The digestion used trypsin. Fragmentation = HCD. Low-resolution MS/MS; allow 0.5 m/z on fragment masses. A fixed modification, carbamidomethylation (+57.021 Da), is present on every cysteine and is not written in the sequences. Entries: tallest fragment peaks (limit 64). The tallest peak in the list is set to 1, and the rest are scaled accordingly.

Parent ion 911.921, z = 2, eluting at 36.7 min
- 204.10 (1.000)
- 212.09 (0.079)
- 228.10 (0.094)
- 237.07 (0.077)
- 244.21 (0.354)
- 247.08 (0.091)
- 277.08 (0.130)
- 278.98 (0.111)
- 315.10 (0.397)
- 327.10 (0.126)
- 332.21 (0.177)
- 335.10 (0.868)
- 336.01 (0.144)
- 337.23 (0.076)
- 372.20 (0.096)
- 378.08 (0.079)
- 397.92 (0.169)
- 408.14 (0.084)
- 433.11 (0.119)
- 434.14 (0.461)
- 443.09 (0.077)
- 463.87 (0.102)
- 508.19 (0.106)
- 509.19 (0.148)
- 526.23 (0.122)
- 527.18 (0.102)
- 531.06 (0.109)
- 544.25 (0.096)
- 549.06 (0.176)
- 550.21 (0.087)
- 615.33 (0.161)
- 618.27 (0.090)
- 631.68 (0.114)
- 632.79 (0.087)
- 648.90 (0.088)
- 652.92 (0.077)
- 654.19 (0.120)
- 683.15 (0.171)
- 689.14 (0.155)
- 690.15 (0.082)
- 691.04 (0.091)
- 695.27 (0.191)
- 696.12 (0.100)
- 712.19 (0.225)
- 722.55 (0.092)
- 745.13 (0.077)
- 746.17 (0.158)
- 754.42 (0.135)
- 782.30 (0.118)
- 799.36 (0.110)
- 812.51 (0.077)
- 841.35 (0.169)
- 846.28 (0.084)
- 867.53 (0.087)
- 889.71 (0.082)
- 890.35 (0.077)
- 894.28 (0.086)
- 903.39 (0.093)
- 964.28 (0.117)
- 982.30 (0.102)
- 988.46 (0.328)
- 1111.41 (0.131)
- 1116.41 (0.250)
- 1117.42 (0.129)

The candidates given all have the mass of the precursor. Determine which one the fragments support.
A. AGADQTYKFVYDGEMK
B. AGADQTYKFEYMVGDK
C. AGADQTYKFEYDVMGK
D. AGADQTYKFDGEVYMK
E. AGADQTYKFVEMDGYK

Option C, AGADQTYKFEYDVMGK.

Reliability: almost certain
Labelled peaks: 204.10 -> y2, 335.10 -> y3, 434.14 -> y4, 315.10 -> b4, 988.46 -> y8, 1116.41 -> y9, 712.19 -> y6, 695.27 -> y6-NH3 or b12++, 549.06 -> y5, 841.35 -> y7, 689.14 -> b7-H2O, 1111.41 -> b10, 1117.42 -> y9 13C, 526.23 -> b6-H2O, 964.28 -> b9-H2O, 982.30 -> b9, 544.25 -> b6, 443.09 -> b5, 812.51 -> y13++